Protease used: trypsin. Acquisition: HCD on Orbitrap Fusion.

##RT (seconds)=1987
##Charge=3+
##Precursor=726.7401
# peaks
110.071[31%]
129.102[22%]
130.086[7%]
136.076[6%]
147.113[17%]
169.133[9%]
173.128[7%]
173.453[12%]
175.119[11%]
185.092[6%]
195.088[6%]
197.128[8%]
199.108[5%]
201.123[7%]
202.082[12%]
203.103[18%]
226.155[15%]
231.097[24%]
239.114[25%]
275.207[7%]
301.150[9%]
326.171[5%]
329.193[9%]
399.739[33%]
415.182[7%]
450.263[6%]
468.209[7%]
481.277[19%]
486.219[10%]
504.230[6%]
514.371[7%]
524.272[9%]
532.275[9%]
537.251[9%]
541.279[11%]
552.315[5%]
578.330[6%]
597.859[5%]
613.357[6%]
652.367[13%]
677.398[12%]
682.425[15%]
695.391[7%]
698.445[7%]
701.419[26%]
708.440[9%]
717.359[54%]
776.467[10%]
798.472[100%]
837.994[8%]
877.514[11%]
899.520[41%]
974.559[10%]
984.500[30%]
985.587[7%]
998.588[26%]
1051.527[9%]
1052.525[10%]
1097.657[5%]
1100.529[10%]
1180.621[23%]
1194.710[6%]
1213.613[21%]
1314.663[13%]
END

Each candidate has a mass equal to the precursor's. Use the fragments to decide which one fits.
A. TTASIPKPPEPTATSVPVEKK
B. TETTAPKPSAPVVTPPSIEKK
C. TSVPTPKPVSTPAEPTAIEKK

Choice B, TETTAPKPSAPVVTPPSIEKK. Looking at matched b and y ions, we get 3 for A, 18 for B and 2 for C.

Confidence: 99%
Peak assignments: 129.102 is y1-H2O | 130.086 is y1-NH3 | 147.113 is y1 | 169.133 is internal PV-CO | 173.128 is internal VT-CO | 185.092 is internal PS | 197.128 is internal PV | 199.108 is internal TP | 201.123 is internal VT | 203.103 is a2 | 226.155 is internal PK | 231.097 is b2 | 275.207 is y2 | 399.739 is y7++ | 415.182 is b4-H2O | 450.263 is y8++ | 481.277 is internal PKPSA | 486.219 is b5-H2O | 504.230 is b5 | 524.272 is internal PPSIE | 532.275 is b11-H2O++ | 541.279 is b11++ | 578.330 is internal PKPSAP | 597.859 is y11++ | 652.367 is internal PPSIEK | 701.419 is y6 | 798.472 is y7 | 837.994 is y16++ | 899.520 is y8 | 974.559 is y19++ | 984.500 is b10 | 998.588 is y9 | 1097.657 is y10 | 1180.621 is b12 | 1194.710 is y11